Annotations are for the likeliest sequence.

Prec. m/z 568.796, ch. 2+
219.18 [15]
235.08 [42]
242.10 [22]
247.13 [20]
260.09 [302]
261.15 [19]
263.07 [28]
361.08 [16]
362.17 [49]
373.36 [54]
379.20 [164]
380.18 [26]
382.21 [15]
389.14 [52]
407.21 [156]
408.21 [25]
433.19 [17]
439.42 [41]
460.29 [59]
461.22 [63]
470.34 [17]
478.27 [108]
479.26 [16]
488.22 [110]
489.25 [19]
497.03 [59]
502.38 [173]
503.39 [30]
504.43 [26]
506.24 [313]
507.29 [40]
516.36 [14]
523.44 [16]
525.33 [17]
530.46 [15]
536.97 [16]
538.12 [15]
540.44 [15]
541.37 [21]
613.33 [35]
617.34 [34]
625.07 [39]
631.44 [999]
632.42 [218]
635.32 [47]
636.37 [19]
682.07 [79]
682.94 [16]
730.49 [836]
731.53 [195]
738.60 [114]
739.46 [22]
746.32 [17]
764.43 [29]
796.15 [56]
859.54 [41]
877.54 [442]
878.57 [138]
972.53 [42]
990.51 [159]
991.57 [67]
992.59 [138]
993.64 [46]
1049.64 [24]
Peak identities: 373.36 y3, 502.38 y4, 631.44 y5, 730.49 y6, 877.54 y7, 439.42 y7^2+, 992.59 y8, 497.03 y8^2+, 1049.64 y9, 260.09 b3, 407.21 b4, 506.24 b5, 635.32 b6, 764.43 b7, 990.51 b9, 613.33 y5-H2O, 242.10 b3-H2O, 389.14 b4-H2O, 488.22 b5-H2O, 617.34 b6-H2O, 972.53 b9-H2O, 379.20 a4, 478.27 a5, 408.21 b4 isotope, 489.25 b5-H2O isotope, 503.39 y4 isotope, 507.29 b5 isotope, 632.42 y5 isotope, 636.37 b6 isotope, 731.53 y6 isotope, 878.57 y7 isotope, 991.57 b9 isotope, 993.64 y8 isotope
Possible identities:
  SGDFVEELIK | almost certain, 99%
Modifications: none | Calculated mass: 1135.5761 Da | Share of listed intensity explained: 85% | Backbone bonds with an ion: 8 of 9 | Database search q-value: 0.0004 | Protein match: Peptidyl-tRNA hydrolase (pth, Q601M5) | Location: 64-73 | Species: Mesomycoplasma hyopneumoniae | Observed mass: 1135.577 Da | Residues the ladder does not order: none

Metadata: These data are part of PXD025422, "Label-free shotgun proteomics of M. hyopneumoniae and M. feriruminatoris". Species in the dataset: Mesomycoplasma hyopneumoniae 232 and Mycoplasma feriruminatoris. Conditions of this sample: strain: 232; material: cells; medium: Hayflick medium without glucose with 0.5% sodium pyruvate; time: 48 h growth. The digesting enzyme was trypsin. How were the spectra acquired? On LTQ Orbitrap Velos, using CID. Fragment m/z values are accurate only to about 0.5.